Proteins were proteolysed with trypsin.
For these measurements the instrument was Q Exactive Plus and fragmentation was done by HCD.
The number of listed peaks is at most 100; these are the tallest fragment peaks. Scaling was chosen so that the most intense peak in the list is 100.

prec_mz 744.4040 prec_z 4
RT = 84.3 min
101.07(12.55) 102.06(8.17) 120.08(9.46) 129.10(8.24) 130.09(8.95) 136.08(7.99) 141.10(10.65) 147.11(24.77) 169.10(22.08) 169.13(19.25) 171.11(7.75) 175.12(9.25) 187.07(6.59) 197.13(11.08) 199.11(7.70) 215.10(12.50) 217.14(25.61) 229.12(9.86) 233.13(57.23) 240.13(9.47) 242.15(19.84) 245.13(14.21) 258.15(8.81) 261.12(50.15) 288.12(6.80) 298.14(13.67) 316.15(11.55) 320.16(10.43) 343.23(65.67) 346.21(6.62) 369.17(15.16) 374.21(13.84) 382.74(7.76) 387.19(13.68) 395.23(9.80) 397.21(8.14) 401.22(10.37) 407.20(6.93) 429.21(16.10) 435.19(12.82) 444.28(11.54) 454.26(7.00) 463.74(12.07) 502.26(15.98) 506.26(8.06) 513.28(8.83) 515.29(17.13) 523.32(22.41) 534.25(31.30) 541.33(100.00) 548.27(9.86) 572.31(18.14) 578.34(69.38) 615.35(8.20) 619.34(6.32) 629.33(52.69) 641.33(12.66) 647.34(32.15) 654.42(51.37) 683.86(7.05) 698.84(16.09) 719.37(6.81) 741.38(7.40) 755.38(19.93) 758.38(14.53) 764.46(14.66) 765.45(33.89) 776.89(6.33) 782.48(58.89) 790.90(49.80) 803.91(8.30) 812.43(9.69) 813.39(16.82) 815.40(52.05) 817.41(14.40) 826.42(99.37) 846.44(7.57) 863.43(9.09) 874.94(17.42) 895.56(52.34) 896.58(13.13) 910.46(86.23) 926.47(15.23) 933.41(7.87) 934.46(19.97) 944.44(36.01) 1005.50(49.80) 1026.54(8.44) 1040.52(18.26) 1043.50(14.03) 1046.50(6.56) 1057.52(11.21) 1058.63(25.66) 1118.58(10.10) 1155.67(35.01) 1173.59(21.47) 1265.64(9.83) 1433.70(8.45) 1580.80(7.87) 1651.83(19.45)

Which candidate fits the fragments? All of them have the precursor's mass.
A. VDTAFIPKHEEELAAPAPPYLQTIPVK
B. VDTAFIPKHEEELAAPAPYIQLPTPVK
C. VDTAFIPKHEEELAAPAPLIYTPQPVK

B, which is VDTAFIPKHEEELAAPAPYIQLPTPVK. Count of matched b and y ions: 18 for A, 23 for B and 18 for C.

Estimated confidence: 99%
Explained peaks:
m/z 101.07: immonium Q
m/z 102.06: immonium E
m/z 120.08: immonium F
m/z 129.10: y1-H2O
m/z 130.09: y1-NH3
m/z 136.08: immonium Y
m/z 141.10: internal-AP-CO
m/z 147.11: y1
m/z 169.10: internal-AP
m/z 169.13: internal-PV-CO
m/z 171.11: internal-PT-CO
m/z 197.13: internal-PV
m/z 199.11: internal-PT
m/z 215.10: b2
m/z 233.13: internal-PY-CO
m/z 240.13: internal-AAP
m/z 242.15: internal-IQ
m/z 261.12: internal-PY
m/z 288.12: internal-DTA
m/z 298.14: b3-H2O
m/z 316.15: b3
m/z 320.16: internal-TAF
m/z 343.23: y3
m/z 369.17: b4-H2O
m/z 374.21: internal-PYI
m/z 382.74: y7-H2O 2+
m/z 387.19: b4
m/z 395.23: internal-PTPV
m/z 429.21: internal-PAPY
m/z 435.19: internal-DTAF
m/z 444.28: y4
m/z 502.26: internal-PYIQ
m/z 506.26: a5
m/z 523.32: y5-H2O
m/z 534.25: b5
m/z 541.33: y5
m/z 578.34: y10 2+
m/z 615.35: internal-PYIQL
m/z 619.34: a6
m/z 629.33: b6-H2O
m/z 647.34: b6
m/z 654.42: y6
m/z 698.84: b12 2+
m/z 755.38: b13 2+
m/z 764.46: y7-H2O
m/z 765.45: y7-NH3
m/z 782.48: y7
m/z 790.90: b14 2+
m/z 817.41: b15-H2O 2+
m/z 826.42: b15 2+
m/z 874.94: b16 2+
m/z 895.56: y8
m/z 910.46: b17 2+
m/z 1040.52: b19 2+
m/z 1155.67: y10
m/z 1580.80: b14
m/z 1651.83: b15